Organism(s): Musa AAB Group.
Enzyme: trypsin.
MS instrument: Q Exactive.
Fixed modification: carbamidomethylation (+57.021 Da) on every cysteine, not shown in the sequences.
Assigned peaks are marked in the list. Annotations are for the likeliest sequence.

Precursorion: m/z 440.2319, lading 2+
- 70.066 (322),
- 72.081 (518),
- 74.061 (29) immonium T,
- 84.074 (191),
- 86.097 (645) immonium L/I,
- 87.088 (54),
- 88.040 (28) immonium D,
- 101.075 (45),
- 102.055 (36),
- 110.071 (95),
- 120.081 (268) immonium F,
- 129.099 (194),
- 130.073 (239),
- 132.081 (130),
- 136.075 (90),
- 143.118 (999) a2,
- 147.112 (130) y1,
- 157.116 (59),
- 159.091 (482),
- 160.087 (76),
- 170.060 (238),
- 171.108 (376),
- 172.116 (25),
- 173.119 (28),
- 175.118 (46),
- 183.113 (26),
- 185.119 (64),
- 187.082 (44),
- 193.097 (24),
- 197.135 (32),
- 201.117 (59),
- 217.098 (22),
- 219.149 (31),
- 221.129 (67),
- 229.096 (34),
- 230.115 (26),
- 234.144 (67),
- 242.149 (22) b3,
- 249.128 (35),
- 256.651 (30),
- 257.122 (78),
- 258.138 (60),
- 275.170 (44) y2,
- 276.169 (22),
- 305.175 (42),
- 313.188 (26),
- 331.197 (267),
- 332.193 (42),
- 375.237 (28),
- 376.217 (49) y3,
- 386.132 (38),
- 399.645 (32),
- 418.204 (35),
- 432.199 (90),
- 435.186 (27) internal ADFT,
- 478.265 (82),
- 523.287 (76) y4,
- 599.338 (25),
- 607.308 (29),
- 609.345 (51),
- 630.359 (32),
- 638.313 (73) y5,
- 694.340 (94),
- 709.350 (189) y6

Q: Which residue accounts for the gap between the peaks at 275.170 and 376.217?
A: The residue mass of threonine (T) is 101.048, which matches the gap of 101.047.

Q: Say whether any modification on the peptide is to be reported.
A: Negative.

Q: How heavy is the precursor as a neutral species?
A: That works out to 878.449 Da: (m/z − 1.00728) × 2.

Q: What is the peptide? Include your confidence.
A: GLADFTQK, near certain
Probable second peptide in the scan: WSEFPSK [z=2] - y2 234.144, y3 331.197, y4 478.265, y5 607.308, y6 694.340